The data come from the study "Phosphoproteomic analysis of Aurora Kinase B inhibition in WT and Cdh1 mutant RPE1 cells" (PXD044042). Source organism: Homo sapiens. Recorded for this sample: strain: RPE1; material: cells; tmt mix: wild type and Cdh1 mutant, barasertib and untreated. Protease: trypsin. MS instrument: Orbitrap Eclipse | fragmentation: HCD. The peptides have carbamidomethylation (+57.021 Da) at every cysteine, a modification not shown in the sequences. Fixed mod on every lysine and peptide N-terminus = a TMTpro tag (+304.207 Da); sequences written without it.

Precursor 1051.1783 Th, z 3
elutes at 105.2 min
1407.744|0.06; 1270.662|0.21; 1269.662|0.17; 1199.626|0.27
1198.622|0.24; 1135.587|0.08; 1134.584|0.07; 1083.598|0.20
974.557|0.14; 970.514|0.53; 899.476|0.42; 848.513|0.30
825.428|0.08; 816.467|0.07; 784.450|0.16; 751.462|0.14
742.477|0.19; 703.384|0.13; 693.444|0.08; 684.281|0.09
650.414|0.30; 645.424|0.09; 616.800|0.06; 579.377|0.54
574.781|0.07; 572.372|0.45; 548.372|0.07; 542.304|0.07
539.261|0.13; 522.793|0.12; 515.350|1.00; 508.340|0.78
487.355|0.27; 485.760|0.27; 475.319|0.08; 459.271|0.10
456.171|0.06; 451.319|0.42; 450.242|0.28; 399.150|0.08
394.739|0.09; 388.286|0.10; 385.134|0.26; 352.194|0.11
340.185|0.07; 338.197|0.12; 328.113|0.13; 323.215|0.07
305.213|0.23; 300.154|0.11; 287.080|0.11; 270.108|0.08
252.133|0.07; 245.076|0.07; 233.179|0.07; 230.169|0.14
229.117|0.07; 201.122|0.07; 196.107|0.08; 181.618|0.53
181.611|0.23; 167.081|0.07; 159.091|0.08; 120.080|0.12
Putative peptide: PIGPDDAIDALSSDFTCGS[Phospho]PTAAGK (98%)
Elemental formula: C120[13C]14H214N29[15N]4O49PS | Calculated monoisotopic mass: 3150.5078 Da | Matched intensity: 66% | Bonds covered: 14 of 24 | Organism: Homo sapiens | Neutral mass: 3150.513 Da | Order not fixed by the main ion series: P1-I2, P4-D5, L11-S19
Fragment assignments: 451.319: y1+; 508.340: y2+; 579.377: y3+; 650.414: y4+; 751.462: y5+; 848.513: y6+; 515.350: b2+; 572.372: b3+; 784.450: b5+; 899.476: b6+; 970.514: b7+; 1083.598: b8+; 1198.622: b9+; 1269.662: b10+; 459.271: y7-H3PO4++; 974.557: y8-H3PO4+; 1134.584: y9-H3PO4+; 487.355: a2+; 201.122: internal LS; 229.117: internal ID; 270.108: internal GPD; 300.154: internal DAI; 328.113: internal PDD; 385.134: internal GPDD; 399.150: internal PDDA; 120.080: Imm-F; 305.213: intact tag; 1135.587: y9-H3PO4+ iso1; 1199.626: b9+ iso1; 1270.662: b10+ iso1